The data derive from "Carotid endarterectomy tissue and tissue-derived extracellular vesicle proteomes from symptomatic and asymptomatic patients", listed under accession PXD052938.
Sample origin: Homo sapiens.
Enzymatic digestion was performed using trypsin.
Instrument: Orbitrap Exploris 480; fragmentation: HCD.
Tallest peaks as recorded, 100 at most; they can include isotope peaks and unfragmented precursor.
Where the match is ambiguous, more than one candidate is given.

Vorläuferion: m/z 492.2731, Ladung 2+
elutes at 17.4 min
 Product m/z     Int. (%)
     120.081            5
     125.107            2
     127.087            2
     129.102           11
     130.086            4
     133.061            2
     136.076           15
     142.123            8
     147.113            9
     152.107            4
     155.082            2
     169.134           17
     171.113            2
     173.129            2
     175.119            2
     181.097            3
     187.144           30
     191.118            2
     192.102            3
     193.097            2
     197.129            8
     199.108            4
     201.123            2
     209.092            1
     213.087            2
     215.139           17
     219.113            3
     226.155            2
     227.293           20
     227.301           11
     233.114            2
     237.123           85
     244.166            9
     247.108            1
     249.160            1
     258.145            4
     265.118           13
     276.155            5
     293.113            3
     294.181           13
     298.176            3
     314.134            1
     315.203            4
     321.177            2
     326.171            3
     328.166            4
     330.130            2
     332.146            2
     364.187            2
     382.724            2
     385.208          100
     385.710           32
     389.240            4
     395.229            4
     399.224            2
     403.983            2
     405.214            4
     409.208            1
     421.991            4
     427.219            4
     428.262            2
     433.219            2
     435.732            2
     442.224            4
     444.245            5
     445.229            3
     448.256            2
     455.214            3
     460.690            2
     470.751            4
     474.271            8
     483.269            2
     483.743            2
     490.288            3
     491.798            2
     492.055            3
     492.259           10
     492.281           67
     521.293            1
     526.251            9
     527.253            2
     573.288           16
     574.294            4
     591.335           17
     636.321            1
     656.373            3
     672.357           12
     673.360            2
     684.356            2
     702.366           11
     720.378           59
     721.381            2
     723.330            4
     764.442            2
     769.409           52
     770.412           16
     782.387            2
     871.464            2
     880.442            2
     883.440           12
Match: LTPVEEAPK
Chance of being right: 0.99
Runners-up: none
Elemental formula: C44H74N10O15
Share of listed intensity explained: 44%
Bond coverage: 8 of 8
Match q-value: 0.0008
Cleavage: one end was not made by the enzyme
Peak assignments:
* 385.21 = y7^2+
* 769.41 = y7
* 385.71 = y7^2+ M+1
* 187.14 = a2
* 215.14 = b2
* 770.41 = y7 M+1
* 573.29 = y5
* 294.18 = b3-H2O
* 672.36 = y6
* 129.10 = y1-H2O
* 526.25 = int. PVEEA
* 147.11 = y1
* 244.17 = y2
* 197.13 = b2-H2O
* 444.25 = y4
* 328.17 = y6-NH3^2+
* 315.20 = y3
* 130.09 = y1-NH3
* 574.29 = y5 M+1
* 427.22 = y4-NH3
* 326.17 = int. PVE
* 455.21 = int. PVEE
* 298.18 = y3-NH3
* 527.25 = int. PVEEA M+1
* 673.36 = y6 M+1
* 226.16 = y2-H2O
* 330.13 = int. EEA
* 483.27 = parent-H2O^2+
* 435.73 = y8^2+